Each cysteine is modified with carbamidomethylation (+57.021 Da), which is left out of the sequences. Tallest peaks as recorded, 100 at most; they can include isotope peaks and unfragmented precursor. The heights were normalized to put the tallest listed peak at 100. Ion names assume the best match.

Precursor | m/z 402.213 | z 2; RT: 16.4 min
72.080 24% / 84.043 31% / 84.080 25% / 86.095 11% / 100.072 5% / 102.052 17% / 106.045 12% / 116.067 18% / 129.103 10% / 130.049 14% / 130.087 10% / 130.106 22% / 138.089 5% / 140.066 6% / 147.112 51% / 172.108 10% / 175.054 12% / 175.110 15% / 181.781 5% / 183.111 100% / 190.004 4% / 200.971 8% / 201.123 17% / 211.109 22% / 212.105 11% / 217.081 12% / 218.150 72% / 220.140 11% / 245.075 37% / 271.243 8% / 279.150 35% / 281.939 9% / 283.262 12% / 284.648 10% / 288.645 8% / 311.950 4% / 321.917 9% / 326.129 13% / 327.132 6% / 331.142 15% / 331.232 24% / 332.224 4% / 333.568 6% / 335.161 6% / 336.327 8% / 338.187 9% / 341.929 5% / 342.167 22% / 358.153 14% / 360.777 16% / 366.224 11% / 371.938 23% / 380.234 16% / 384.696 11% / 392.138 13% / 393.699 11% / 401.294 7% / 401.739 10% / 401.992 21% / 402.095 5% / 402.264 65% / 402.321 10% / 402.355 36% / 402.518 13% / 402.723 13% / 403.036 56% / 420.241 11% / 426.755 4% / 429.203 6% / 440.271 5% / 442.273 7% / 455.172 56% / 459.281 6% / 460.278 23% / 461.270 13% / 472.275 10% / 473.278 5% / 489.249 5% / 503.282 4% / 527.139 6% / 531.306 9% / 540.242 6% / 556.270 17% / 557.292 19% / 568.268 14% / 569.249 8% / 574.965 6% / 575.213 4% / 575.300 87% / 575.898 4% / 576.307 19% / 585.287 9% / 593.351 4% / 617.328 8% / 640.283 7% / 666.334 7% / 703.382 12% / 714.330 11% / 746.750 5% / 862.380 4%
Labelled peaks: 147.112 y1 | 218.150 y2 | 331.232 y3 | 460.278 y4 | 575.300 y5 | 129.103 y1-H2O | 130.087 y1-NH3 | 557.292 y5-H2O | 279.150 y5-H2O++ | 211.109 b2-H2O | 326.129 b3-H2O | 455.172 b4-H2O | 201.123 a2 | 393.699 precursor-NH3++ | 72.080 imm V | 84.043 imm E-H2O | 84.080 imm K-NH3 | 86.095 imm L/I | 327.132 b3-H2O iso1 | 576.307 y5 iso1
Candidate peptides: {"EVDELAK": 0.98}
PTMs: none
Calculated mass: 802.4072 Da
Share of listed intensity explained: 36%
Cleavages seen: 5 of 6
Measured neutral mass: 802.411 Da
Stretches of unproven order: E1-V2

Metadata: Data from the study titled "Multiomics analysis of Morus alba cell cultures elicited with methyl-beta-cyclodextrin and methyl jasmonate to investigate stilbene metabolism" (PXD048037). The biological source of the sample is Morus alba. Sample details: material: suspension culture cells; extract: total protein, phenol extraction, tryptic digest. enzyme=trypsin. Run on 6550 iFunnel Q-TOF LC/MS, fragmented with CID.